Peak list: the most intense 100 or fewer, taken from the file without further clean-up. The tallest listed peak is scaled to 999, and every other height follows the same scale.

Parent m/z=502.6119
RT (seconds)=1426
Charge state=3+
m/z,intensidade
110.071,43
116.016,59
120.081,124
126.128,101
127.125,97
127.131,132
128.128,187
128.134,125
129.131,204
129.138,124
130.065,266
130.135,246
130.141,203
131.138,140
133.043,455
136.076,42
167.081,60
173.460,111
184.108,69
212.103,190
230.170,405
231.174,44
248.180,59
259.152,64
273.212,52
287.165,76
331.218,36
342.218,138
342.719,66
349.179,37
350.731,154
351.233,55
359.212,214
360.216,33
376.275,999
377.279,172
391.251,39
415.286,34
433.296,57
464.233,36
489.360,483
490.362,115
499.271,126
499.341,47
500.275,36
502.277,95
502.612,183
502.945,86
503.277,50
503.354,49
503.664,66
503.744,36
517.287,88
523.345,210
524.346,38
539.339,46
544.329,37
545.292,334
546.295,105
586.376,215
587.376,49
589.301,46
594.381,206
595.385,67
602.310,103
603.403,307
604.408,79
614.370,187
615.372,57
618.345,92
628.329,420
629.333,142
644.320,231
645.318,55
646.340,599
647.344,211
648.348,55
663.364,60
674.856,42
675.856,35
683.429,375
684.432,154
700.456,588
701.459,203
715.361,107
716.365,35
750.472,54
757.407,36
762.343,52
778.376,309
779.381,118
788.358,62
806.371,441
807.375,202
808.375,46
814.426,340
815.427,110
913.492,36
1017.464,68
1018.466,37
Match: (tmt)-EWTC(cam)PNLK(tmt)
How sure: 0.99
PTMs: a TMT 6/10/11-plex tag on the N-terminus, carbamidomethylation on C4 and a TMT 6/10/11-plex tag on K8
Formula: C62[13C]8H110N14[15N]2O18S
Calculated monoisotopic mass: 1504.8114 Da
Matched intensity: 73%
Bonds covered: 7 of 7
Measured neutral mass: 1504.814 Da
Fragment annotation: y1+ (376.275), b3+ (646.340), y4+ (700.456), y2+ (489.360), C(cam) immonium (133.043), b4+ (806.371), b3-H2O+ (628.329), cleaved tag (230.170), y4-NH3+ (683.429), b2+ (545.292), a4+ (778.376), y3+ (603.403), reporter ion (130.135), y3-NH3+ (586.376), b1+ (359.212), b3+ iso1 (647.344), reporter ion (129.131), y4+ iso1 (701.459), reporter ion (130.141), b4+ iso1 (807.375), internal-PN (212.103), reporter ion (128.128), precursor+++ (502.612), y1+ iso1 (377.279), y4-NH3+ iso1 (684.432), y4++ (350.731), b3-H2O+ iso1 (629.333), reporter ion (131.138), y4-NH3++ (342.218), reporter ion (127.131), reporter ion (128.134), reporter ion (129.138), a4+ iso1 (779.381), y2+ iso1 (490.362), b2+ iso1 (546.295), reporter ion (126.128), reporter ion (127.125), a3+ (618.345), precursor+++ iso1 (502.945), y3+ iso1 (604.408), internal-PN-CO (184.108), b6+ (1017.464), y4-NH3++ iso1 (342.719), b4-H2O+ (788.358), y4++ iso1 (351.233), b3+ iso2 (648.348), precursor+++ iso2 (503.277), y3-NH3+ iso1 (587.376), b4+ iso2 (808.375), cleaved tag iso1 (231.174), b6+ iso1 (1018.466), a1+ (331.218), b1+ iso1 (360.216)

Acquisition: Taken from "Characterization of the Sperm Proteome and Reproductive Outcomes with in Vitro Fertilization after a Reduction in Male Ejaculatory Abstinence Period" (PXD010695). The material is from Homo sapiens. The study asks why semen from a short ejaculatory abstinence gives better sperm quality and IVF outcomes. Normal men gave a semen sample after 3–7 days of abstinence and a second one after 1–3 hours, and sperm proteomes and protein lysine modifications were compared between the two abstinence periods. Sample conditions: material: sperm from semen; clinical group: normal. Peptides were produced with trypsin as the protease. Acquired on Orbitrap Fusion with HCD.